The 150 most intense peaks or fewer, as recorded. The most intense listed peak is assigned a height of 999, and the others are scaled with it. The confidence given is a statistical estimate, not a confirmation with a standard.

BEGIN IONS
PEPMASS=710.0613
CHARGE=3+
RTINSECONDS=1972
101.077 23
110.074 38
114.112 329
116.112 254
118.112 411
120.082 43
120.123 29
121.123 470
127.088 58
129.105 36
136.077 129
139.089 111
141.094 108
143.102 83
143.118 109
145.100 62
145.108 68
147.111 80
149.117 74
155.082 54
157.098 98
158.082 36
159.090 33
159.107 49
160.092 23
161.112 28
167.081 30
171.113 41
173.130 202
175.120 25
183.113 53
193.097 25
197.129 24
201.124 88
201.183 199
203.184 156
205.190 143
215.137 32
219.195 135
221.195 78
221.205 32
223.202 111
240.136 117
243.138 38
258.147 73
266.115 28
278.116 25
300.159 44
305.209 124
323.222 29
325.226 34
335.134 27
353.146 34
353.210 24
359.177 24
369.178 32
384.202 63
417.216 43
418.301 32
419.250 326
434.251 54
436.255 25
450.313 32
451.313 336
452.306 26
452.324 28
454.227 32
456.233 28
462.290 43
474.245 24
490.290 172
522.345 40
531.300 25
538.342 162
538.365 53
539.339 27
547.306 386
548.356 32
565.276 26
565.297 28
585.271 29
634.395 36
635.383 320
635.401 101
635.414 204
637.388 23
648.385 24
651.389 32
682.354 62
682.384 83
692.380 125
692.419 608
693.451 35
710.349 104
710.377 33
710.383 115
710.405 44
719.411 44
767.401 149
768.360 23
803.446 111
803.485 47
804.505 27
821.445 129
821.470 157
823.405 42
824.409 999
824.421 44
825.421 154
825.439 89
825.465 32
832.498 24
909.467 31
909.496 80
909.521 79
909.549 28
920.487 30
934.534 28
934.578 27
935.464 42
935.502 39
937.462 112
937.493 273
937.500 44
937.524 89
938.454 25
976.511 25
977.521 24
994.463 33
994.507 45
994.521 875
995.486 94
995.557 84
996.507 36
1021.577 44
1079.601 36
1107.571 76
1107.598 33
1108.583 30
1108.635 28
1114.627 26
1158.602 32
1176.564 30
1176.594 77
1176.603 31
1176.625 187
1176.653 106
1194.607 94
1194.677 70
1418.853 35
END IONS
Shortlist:
1. [+304.2054]-NAGYGGLGLSIEGPSK[+304.2054] - 99%
Modified residues: an iTRAQ 8-plex tag on the N-terminus and an iTRAQ 8-plex tag on K16
Elemental formula: C80[13C]14H154N24[15N]2O29
Monoisotopic mass: 2127.1785 Da
Precursor mass error: -7.7 ppm
Backbone bonds with an ion: 14 of 15
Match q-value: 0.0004
From protein: Calponin-homology (CH) domain-containing protein (FLNC, A0ABI7X0H7)
Protein positions: 2084-2099
Taxon: Felis catus
Fragment annotation: y1 = 451.313, y2 = 538.342, y3 = 635.401, y4 = 692.419, y5 = 821.470, y6 = 934.534, y7 = 1021.577, b1 = 419.250, b2 = 490.290, b3 = 547.306, b5 = 767.401, b6 = 824.421, b7 = 937.500, b8 = 994.521, b9 = 1107.598, y5-H2O = 803.446, b4-H2O = 692.380, b7-NH3 = 920.487, b8-H2O = 976.511, b10-H2O = 1176.625, a2 = 462.290, int. GYGG = 335.134, immonium Y = 136.077, cleaved tag = 305.209, reporter = 114.112, reporter = 116.112, reporter = 118.112, reporter = 120.123, b8-H2O M+1 = 977.521

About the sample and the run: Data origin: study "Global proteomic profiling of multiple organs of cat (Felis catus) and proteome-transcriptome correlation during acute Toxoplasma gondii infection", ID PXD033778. Sample organism: Felis catus. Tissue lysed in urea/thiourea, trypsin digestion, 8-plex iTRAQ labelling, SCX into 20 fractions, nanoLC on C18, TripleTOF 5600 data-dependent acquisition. Sample conditions: time: 7 days post-infection. Protease used: trypsin. Analysis was carried out on TripleTOF 5600.